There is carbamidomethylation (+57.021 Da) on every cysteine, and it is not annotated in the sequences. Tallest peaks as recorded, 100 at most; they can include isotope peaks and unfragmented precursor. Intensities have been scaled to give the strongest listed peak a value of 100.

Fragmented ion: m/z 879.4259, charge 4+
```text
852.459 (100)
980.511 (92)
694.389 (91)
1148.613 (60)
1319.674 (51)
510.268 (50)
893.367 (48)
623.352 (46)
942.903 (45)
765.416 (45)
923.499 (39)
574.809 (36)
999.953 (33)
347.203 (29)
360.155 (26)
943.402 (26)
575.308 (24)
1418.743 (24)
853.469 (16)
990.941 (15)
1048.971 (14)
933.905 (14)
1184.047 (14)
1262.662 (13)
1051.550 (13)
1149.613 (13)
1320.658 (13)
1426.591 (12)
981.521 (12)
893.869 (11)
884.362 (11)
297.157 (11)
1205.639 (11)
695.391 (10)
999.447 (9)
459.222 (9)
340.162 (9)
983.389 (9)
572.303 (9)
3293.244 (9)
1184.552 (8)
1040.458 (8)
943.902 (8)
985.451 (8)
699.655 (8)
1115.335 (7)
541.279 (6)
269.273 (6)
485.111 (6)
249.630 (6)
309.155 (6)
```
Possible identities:
  MGSGTDASEFADKEPFDVLVVGGGPAGASAAIYTAR: 99%
Modified residues: none; Calculated mass: 3513.6722 Da; Explained intensity: 90%; Backbone bonds with an ion: 19 of 35; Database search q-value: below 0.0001; Protein's organism: Bacillus subtilis; Stretches of unproven order: M1-F10, A11-E14, P15-D17, T34-R36
Explained peaks: 347.20 y3 +TAR, 510.27 y4 +Y, 623.35 y5 +I, 694.39 y6 +A, 765.42 y7 +A, 852.46 y8 +S, 923.50 y9 +A, 980.51 y10 +G, 1051.55 y11 +A, 1148.61 y12 +P, 574.81 y12^2, 1205.64 y13 +G, 1262.66 y14 +G, 1319.67 y15 +G, 1418.74 y16 +V, 983.39 b10, 1426.59 b14, 893.37 b17^2 +PFD, 942.90 b18^2 +V, 999.45 b19^2 +L, 1048.97 b20^2 +V, 1184.05 b24^2, 884.36 b17-H2O^2, 933.91 b18-H2O^2, 990.94 b19-NH3^2, 1040.46 b20-NH3^2, 297.16 PAGA internal, 360.16 PFD internal, 459.22 PFDV internal, 575.31 y12^2 M+1, 695.39 y6 M+1, 853.47 y8 M+1, 893.87 b17^2 M+1, 943.40 b18^2 M+1, 943.90 b18^2 M+2, 981.52 y10 M+1, 1149.61 y12 M+1, 1184.55 b24^2 M+1

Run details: Species in the dataset: Escherichia coli and Bacillus subtilis subsp. subtilis 6051-HGW. Sample details: strain: ATCC 6051; material: cells; medium: Bacillus minimal medium with glucose; treatment: glucose-2-13C labeling; dose: 0% 13C2 glucose (natural abundance). Digestion enzyme: trypsin. Precursors were fragmented using HCD; instrument: Q Exactive Plus.